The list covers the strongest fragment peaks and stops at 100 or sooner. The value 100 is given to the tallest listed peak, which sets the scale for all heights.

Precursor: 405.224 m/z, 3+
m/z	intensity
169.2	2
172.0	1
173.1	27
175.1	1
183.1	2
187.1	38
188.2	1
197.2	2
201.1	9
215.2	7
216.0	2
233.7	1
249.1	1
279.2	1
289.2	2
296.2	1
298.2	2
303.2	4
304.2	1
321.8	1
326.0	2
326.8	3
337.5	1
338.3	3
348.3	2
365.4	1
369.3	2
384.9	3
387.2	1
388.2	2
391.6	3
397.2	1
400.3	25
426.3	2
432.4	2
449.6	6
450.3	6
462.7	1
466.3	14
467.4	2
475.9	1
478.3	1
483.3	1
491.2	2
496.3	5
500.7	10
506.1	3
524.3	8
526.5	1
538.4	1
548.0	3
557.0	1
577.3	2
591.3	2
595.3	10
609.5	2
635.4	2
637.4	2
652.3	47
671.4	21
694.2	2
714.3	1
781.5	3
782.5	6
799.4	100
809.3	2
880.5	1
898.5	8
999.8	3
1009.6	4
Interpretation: TLTVFGEYRK
Estimated confidence: 99%
Modifications: none; Monoisotopic mass: 1212.6503 Da; Share of listed intensity explained: 63%; Backbone bonds with an ion: 7 of 9; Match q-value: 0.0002
Fragment assignments: 799.4 is y(6)+, 652.3 is y(5)+, 187.1 is a(2)+, 400.3 is y(6)++, 466.3 is y(3)+, 500.7 is y(8)++, 595.3 is y(4)+, 898.5 is y(7)+, 215.2 is b(2)+, 449.6 is y(7)++, 303.2 is y(2)+, 781.5 is y(6)-H2O+, 326.8 is y(5)++, 635.4 is y(5)-NH3+, 467.4 is y(3)+ 13C

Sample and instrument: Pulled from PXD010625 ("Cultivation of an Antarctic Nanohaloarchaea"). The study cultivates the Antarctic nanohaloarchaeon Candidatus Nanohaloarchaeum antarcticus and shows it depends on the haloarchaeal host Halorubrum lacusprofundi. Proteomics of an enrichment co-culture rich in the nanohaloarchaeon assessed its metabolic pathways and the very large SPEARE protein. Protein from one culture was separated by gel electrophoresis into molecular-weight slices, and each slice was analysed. Sample details: run type: fraction series; organism: Candidatus Nanohaloarchaeum antarcticus with Halorubrum lacusprofundi (enrichment co-culture); material: cells (whole cell protein extract); extract: SDS-PAGE gel slice, in-gel trypsin digest; fraction: gel slice below 52 kDa. Digestion protease: trypsin. Run on Orbitrap Fusion Lumos. Low-resolution MS/MS; allow 0.5 m/z on fragment masses.